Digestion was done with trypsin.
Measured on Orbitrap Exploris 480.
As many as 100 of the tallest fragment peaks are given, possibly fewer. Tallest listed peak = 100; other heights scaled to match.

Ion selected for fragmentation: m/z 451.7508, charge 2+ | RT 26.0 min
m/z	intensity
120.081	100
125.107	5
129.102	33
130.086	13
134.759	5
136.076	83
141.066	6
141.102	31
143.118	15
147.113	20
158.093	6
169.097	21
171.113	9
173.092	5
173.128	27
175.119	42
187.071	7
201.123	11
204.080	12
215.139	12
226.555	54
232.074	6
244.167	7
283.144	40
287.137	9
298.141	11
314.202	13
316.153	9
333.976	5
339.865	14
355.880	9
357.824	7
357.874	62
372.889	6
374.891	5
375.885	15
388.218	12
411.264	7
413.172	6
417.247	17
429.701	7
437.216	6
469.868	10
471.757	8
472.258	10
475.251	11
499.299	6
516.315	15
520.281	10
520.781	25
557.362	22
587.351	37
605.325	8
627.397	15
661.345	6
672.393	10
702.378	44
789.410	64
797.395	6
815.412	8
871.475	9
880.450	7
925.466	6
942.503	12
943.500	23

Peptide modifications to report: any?
Negative.

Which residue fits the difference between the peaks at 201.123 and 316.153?
The residue mass of aspartate (D) is 115.027, which matches the gap of 115.030.

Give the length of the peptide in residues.
8 residues in total.

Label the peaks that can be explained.
158.093 -> y1-NH3 | 173.128 -> a2 | 175.119 -> y1 | 201.123 -> b2 | 287.137 -> y2-NH3 | 298.141 -> b3-H2O | 316.153 -> b3 | 417.247 -> y3 | 516.315 -> y4 | 587.351 -> y5 | 702.378 -> y6 | 789.410 -> y7

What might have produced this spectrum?
LSDAVIER, probability 99%